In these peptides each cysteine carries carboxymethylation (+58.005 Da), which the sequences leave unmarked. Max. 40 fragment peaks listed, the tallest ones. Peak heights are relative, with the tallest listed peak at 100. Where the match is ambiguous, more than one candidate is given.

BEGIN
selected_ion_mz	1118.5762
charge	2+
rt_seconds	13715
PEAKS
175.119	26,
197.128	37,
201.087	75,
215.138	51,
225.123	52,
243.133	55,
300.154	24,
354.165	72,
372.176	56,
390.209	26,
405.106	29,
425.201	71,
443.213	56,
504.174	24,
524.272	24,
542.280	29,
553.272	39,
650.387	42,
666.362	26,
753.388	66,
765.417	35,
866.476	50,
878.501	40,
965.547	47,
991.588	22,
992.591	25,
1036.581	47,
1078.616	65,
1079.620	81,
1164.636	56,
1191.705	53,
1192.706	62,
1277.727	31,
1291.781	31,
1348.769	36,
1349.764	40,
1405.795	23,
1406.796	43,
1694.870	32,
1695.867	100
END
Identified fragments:
- 650.387: y5
- 765.417: y6
- 878.501: y7
- 991.588: y8
- 1078.616: y9
- 1191.705: y10
- 1405.795: y12
- 1694.870: y14
- 243.133: b2
- 372.176: b3
- 443.213: b4
- 542.280: b5
- 225.123: b2-H2O
- 354.165: b3-H2O
- 425.201: b4-H2O
- 524.272: b5-H2O
- 215.138: a2
- 201.087: int(EA)
- 300.154: int(EAV)
- 405.106: int(CQD)
- 504.174: int(VCQD)
- 992.591: y8 iso1
- 1079.620: y9 iso1
- 1192.706: y10 iso1
Match: ELEAVCQDVLSLLDNYLIK - very high, 99%
Mods: only the fixed ones
Molecular formula: C99H162N22O34S
Theoretical neutral mass: 2235.1345 Da
Precursor error: +1.5 ppm
Explained intensity: 61%
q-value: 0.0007
Neutral mass: 2235.138 Da
Residues whose order the peaks leave open: E1-L2, C6-Q7, D8-V9, N15-K19

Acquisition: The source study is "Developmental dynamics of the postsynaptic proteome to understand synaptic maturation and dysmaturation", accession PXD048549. The study's record names Callithrix jacchus and Mus musculus. The sample: health: normal; time: adult; extract: postsynaptic density fraction. Digestion protease: trypsin. Acquisition details: instrument Q Exactive HF-X, fragmentation HCD.